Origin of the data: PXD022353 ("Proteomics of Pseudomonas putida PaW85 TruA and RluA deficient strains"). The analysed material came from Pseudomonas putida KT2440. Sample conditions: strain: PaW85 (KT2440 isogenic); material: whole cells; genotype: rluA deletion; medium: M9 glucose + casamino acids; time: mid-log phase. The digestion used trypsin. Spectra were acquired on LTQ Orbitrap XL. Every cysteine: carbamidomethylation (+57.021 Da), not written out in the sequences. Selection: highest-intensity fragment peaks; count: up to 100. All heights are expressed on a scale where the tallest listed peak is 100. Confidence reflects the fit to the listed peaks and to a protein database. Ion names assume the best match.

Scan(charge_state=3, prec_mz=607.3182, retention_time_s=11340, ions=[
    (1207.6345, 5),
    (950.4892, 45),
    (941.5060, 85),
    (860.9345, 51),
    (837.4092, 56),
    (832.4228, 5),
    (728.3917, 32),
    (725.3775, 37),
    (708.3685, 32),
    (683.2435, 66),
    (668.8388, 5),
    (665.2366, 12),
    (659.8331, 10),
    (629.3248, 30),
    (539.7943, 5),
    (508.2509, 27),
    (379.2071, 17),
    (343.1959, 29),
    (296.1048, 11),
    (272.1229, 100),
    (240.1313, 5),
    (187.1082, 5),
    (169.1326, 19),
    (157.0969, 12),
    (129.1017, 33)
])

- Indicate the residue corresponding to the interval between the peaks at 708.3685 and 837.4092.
  Observed 129.0407, residue mass 129.0426, matched to glutamate (E).

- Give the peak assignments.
  272.1229 b3
837.4092 y7
860.9345 y15^2
950.4892 y8
725.3775 y12^2
129.1017 a2
708.3685 y6
508.2509 y4
379.2071 y3
157.0969 b2
659.8331 y11-H2O^2
668.8388 y11^2
539.7943 y9^2
832.4228 y14^2
1207.6345 y10

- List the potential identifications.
  VGDVIEEKIESIEFGR (prob. 99%)
Another precursor seems to contribute: CYGSTNPVNVVYATFK [z=3] - y5 629.3248, b6 683.2435, y6 728.3917, y8 941.5060